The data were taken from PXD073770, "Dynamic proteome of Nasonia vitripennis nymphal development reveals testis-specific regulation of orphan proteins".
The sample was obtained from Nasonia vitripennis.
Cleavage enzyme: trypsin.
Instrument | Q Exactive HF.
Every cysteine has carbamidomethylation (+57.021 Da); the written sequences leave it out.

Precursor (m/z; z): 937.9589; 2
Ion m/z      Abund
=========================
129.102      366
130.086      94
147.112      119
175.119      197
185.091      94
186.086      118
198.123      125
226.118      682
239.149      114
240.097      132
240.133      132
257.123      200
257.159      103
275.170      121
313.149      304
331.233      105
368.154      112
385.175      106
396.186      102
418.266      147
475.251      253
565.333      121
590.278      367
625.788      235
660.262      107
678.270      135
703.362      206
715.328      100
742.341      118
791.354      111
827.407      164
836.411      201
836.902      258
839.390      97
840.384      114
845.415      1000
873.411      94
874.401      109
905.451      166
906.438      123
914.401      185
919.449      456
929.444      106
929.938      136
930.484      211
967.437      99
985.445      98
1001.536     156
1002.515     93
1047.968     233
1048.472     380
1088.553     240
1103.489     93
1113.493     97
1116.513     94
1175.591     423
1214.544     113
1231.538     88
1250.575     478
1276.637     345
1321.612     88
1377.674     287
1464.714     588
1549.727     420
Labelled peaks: 147.112 y1 +K | 275.170 y2 +Q | 475.251 y4 +AE | 590.278 y5 +D | 703.362 y6 +I | 930.484 y8 +NL | 1001.536 y9 +A | 1088.553 y10 +S | 1175.591 y11 +S | 1276.637 y12 +T | 1377.674 y13 +T | 1464.714 y14 +S | 845.415 y16++ +PQ | 186.086 b2 +AN | 129.102 y1-H2O | 130.086 y1-NH3 | 257.159 y2-H2O | 836.411 y16-H2O++ | 836.902 y16-NH3++ | 929.444 prec-NH3++ | 313.149 internal PQS | 929.938 prec-NH3++ 13C
Peptide: ANPQSTTSSANLIDAEQK
Chance of being right: 99%
Modified residues: none
Molecular formula: C76H127N23O32
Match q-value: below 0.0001